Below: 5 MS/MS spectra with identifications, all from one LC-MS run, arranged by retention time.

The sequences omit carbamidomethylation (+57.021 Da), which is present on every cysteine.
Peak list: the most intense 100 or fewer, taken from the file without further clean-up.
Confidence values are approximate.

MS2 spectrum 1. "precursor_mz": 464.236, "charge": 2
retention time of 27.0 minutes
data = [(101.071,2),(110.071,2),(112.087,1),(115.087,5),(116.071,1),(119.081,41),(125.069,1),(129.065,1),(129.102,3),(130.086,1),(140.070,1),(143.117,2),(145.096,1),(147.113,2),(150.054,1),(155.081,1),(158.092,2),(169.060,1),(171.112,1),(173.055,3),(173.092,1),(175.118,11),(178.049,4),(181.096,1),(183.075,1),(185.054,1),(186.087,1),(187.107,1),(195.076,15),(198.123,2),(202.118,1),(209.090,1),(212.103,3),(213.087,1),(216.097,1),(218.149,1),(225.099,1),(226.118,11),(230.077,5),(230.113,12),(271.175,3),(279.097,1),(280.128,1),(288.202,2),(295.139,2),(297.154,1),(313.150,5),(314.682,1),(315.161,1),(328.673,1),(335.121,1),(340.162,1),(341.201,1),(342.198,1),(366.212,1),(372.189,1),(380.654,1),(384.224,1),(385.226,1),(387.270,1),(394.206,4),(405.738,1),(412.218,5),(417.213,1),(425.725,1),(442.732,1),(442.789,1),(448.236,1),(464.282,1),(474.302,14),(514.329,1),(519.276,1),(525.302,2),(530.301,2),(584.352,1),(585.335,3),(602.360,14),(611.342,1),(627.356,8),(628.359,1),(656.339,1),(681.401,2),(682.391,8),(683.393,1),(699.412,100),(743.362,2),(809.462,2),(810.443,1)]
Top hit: DGGAPGANIR 0.90
Bond coverage: 6 of 9
Assigned peaks: 112.087 = Imm-R-NH3; 158.092 = y1-NH3+; 173.055 = b2+; 175.118 = y1+; 230.077 = b3+; 271.175 = y2-NH3+; 288.202 = y2+; 530.301 = y5+; 627.356 = y6+; 628.359 = y6+ 13C

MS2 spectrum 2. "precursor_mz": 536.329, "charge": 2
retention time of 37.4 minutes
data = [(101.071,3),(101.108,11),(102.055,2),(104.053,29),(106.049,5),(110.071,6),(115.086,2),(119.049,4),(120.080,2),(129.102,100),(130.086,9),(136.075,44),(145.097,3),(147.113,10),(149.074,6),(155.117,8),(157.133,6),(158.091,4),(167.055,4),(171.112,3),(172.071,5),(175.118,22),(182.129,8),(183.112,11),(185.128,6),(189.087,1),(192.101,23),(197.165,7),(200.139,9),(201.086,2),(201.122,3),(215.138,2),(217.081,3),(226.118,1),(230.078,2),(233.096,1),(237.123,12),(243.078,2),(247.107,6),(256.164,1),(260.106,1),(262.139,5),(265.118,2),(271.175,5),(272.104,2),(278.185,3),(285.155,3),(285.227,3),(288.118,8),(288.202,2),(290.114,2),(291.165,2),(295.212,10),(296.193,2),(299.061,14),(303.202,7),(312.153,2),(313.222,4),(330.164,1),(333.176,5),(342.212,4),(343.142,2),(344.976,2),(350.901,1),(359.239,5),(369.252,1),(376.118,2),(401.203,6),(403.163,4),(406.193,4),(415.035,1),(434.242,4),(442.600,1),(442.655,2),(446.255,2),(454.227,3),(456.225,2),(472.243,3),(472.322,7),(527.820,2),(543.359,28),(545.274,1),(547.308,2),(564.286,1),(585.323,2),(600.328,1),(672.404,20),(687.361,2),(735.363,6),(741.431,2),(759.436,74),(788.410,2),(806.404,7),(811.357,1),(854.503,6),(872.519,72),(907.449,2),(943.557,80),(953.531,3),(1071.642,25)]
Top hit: KALSEAIALR 0.99
Bond coverage: 9 of 9
Assigned peaks: 101.108 = a1+; 102.055 = Imm-E; 157.133 = int. AL-CO; 158.091 = y1-NH3+; 175.118 = y1+; 182.129 = b2-H2O+; 183.112 = b2-NH3+; 185.128 = int. AL; 189.087 = int. SE-CO; 200.139 = b2+; 201.086 = int. EA; 201.122 = int. LS; 217.081 = int. SE; 256.164 = int. AIA; 271.175 = y2-NH3+; 285.227 = a3+; 288.118 = int. SEA; 288.202 = y2+; 295.212 = b3-H2O+; 296.193 = b3-NH3+; 312.153 = int. LSE-H2O; 313.222 = b3+; 330.164 = int. LSE; 342.212 = y3-NH3+; 359.239 = y3+; 401.203 = int. ALSE; 472.322 = y4+; 527.820 = precursor-NH3++; 543.359 = y5+; 600.328 = b6+; 672.404 = y6+; 741.431 = y7-H2O+; 759.436 = y7+; 854.503 = y8-H2O+; 872.519 = y8+; 943.557 = y9+; 1071.642 = precursor+
Probably co-isolated: YTAGMTLADK/2 at m/z 535.76, with 147.113 = y1+; 262.139 = y2+; 265.118 = b2+; 333.176 = y3+; 547.308 = y5+; 806.404 = y8+; 907.449 = y9+

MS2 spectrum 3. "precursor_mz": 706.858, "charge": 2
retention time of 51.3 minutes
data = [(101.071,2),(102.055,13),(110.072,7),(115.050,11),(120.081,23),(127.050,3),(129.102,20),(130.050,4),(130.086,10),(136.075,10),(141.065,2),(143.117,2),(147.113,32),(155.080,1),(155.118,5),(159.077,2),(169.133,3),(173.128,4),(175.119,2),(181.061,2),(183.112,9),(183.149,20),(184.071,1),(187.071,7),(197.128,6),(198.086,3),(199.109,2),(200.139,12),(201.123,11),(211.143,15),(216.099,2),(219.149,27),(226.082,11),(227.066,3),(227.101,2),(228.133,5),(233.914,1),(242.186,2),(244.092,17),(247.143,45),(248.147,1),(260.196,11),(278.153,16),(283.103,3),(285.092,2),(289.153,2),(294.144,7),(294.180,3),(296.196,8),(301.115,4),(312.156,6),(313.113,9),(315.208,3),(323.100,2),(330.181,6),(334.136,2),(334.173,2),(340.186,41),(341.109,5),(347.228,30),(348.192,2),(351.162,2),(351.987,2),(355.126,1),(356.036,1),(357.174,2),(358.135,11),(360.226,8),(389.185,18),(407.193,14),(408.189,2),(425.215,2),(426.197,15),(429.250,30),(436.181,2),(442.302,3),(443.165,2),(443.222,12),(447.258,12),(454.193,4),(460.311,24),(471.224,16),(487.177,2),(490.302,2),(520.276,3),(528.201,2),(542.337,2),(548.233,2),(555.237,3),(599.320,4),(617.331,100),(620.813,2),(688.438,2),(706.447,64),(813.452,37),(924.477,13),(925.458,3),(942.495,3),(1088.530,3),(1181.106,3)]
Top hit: GGENIEPVPIEMK 0.99
Bond coverage: 10 of 12
Assigned peaks: 102.055 = Imm-E; 115.050 = b2+; 129.102 = y1-H2O+; 130.086 = y1-NH3+; 147.113 = y1+; 216.099 = a3+; 226.082 = b3-H2O+; 244.092 = b3+; 278.153 = y2+; 283.103 = int. GEN-H2O; 294.180 = int. PVP; 301.115 = int. GEN; 340.186 = int. IEP; 341.109 = b4-NH3+; 357.174 = int. ENI; 358.135 = b4+; 389.185 = y3-H2O+; 407.193 = y3+; 443.222 = a5+; 454.193 = b5-NH3+; 471.224 = b5+; 520.276 = y4+; 599.320 = y5-H2O+; 617.331 = y5+; 813.452 = y7+; 924.477 = y8-H2O+; 942.495 = y8+

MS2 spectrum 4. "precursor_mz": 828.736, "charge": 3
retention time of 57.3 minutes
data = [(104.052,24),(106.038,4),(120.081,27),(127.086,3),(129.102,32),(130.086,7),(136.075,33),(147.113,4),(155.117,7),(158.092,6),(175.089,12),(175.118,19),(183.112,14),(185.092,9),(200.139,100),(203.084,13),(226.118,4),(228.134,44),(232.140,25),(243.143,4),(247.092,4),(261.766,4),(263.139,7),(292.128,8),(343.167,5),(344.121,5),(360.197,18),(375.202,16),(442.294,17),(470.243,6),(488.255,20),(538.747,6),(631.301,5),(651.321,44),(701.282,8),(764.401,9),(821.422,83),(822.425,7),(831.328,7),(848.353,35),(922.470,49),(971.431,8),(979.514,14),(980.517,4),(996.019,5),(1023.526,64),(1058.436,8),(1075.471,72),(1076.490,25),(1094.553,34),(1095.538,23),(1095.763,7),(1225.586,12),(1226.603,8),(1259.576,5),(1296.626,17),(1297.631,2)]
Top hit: NLFNKDNNDIAMATTGLYQQGR 0.99
Bond coverage: 15 of 21
Assigned peaks: 104.052 = Imm-M; 120.081 = Imm-F; 136.075 = Imm-Y; 158.092 = y1-NH3+; 175.089 = int. AM-CO; 175.118 = y1+; 200.139 = a2+; 203.084 = int. AM; 228.134 = b2+; 232.140 = y2+; 243.143 = int. NK; 292.128 = int. YQ; 343.167 = y3-NH3+; 344.121 = int. DNN; 360.197 = y3+; 375.202 = b3+; 470.243 = y4-H2O+; 488.255 = y4+; 651.321 = y5+; 764.401 = y6+; 821.422 = y7+; 822.425 = y7+ 13C; 922.470 = y8+; 1023.526 = y9+; 1058.436 = b9-NH3+; 1075.471 = b9+; 1094.553 = y10+; 1225.586 = y11+; 1259.576 = b11+; 1296.626 = y12+; 1297.631 = y12+ 13C

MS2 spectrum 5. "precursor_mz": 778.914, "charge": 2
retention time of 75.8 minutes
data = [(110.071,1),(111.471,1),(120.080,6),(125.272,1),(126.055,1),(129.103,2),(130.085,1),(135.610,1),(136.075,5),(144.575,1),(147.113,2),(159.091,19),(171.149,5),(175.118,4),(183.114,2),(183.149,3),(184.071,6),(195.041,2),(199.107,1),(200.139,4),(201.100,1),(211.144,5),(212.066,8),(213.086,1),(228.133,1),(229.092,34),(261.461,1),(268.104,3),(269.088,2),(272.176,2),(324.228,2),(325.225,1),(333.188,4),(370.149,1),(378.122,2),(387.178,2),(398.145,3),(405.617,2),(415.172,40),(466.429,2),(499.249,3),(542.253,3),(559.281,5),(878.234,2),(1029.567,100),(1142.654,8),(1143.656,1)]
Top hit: NNWIPILFPEGTR 0.99
Bond coverage: 6 of 12
Assigned peaks: 120.080 = Imm-F; 159.091 = Imm-W; 175.118 = y1+; 183.149 = int. IP-CO; 201.100 = a2+; 211.144 = int. IP; 212.066 = b2-NH3+; 229.092 = b2+; 324.228 = int. IPI; 333.188 = y3+; 387.178 = a3+; 398.145 = b3-NH3+; 415.172 = b3+; 542.253 = y5-NH3+; 559.281 = y5+; 1029.567 = y9+; 1142.654 = y10+; 1143.656 = y10+ 13C

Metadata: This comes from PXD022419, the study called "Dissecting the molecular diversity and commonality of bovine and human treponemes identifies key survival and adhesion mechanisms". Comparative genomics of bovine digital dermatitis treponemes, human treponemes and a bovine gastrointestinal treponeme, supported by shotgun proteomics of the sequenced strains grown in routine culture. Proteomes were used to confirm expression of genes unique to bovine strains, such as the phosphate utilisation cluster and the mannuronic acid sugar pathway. Conditions of this sample: material: cell pellet. Protein cleavage by trypsin. What were the spectra measured on? Q Exactive.